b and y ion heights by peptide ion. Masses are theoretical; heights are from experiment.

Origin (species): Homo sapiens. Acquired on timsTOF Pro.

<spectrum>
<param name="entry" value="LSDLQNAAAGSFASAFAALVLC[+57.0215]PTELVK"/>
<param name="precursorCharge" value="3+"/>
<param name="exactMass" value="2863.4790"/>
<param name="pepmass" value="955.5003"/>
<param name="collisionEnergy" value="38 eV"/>
<moz>488.308 557.293 671.336 686.408 742.373 813.410 846.439 884.447 941.469 959.523 1028.501 1058.591 1171.676 1242.713 1404.675</moz>
<I>0.27 0.46 0.85 0.96 0.71 0.09 1.00 0.64 0.62 0.65 0.55 0.31 0.52 0.77 0.80</I>
<annotation>"y4" "b5" "b6" "y6" "b7" "b8" "y7" "b9" "b10" "y8" "b11" "y9" "y10" "y11" "b15"</annotation>
</spectrum>

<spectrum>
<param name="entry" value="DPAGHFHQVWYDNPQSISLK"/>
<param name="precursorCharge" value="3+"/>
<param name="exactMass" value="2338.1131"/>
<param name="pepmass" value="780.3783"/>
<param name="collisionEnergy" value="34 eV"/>
<moz>386.732 445.699 495.233 547.345 588.273 669.804 675.404 675.838 725.372 727.318 762.332 772.456 784.339 886.499 890.390 896.895 989.459 1001.526 1064.024 1164.589 1175.538 1350.669 1449.737</moz>
<I>0.46 0.80 0.81 0.26 0.79 0.60 0.56 0.55 0.54 0.52 0.67 0.58 0.63 0.82 0.52 0.31 1.00 0.53 0.47 0.49 0.23 0.43 0.30</I>
<annotation>"y7^2" "b8^2" "b9^2" "y5" "b10^2" "b11^2" "y6" "y11^2" "y12^2" "b12^2" "b7" "y7" "b13^2" "y8" "b8" "b15^2" "b9" "y9" "y18^2" "y10" "b10" "y11" "y12"</annotation>
</spectrum>

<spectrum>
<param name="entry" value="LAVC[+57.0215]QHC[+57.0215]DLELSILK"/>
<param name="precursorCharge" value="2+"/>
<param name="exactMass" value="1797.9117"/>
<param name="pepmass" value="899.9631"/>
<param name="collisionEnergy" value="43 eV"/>
<moz>260.197 373.281 572.286 702.440 709.345 815.524 869.376 1227.640 1355.699</moz>
<I>0.99 0.52 0.52 0.72 1.00 0.36 0.53 0.07 0.40</I>
<annotation>"y2" "y3" "b5" "y6" "b6" "y7" "b7" "y10" "y11"</annotation>
</spectrum>